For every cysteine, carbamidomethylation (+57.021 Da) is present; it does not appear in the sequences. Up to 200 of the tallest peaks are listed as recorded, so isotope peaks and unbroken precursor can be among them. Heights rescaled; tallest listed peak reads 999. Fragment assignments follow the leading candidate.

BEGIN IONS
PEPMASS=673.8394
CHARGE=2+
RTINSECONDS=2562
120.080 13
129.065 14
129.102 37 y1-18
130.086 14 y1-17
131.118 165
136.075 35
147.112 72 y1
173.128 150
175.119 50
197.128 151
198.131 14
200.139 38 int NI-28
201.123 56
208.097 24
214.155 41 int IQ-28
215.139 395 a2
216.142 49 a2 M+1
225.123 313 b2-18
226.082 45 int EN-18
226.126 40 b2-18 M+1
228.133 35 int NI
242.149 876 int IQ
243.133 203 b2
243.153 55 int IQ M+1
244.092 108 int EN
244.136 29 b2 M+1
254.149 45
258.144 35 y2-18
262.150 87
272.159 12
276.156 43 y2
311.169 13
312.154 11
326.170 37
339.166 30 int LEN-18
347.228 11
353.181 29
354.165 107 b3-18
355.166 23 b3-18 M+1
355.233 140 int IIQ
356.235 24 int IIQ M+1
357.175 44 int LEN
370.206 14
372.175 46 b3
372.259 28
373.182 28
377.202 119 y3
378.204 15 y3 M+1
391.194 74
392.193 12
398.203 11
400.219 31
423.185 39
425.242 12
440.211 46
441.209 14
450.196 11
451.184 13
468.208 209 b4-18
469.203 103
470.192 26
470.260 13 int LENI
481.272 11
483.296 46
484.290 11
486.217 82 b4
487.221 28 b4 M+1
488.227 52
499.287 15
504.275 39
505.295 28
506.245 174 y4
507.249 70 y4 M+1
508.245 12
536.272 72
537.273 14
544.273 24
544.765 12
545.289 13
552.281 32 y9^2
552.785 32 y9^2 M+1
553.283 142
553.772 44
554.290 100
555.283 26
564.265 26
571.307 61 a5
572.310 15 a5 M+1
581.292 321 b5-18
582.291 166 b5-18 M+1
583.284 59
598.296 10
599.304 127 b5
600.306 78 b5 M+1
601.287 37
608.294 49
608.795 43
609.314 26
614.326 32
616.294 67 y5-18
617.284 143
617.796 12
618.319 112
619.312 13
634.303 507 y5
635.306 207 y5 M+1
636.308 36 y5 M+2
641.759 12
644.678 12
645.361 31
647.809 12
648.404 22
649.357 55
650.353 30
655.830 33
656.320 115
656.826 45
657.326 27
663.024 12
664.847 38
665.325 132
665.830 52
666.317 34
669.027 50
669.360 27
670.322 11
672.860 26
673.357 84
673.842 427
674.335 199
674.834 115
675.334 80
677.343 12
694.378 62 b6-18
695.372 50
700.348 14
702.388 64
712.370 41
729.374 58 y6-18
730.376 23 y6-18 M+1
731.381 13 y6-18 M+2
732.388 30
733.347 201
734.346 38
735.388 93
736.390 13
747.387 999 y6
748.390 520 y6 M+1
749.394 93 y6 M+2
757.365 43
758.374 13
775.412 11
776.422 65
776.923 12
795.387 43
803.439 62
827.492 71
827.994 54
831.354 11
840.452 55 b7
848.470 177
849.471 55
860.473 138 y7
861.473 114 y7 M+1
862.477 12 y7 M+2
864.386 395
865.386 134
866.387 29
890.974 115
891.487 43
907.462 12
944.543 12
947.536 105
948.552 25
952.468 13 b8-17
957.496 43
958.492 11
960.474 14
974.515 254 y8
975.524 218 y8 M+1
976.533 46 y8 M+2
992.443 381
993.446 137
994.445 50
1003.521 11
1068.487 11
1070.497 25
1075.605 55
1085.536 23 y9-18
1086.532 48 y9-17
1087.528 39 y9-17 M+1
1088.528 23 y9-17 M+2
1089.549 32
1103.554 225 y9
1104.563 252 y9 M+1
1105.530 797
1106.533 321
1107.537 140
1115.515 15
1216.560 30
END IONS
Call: ELENIIQETEK with an M+1 precursor - 90%
Formula: C57H96N14O23
Matched intensity: 50%
From protein: Protein OS-9 (OS9, Q13438)
Protein's organism: Homo sapiens

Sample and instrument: The sample comes from Homo sapiens. The protease used was trypsin. Fragmentation used: HCD.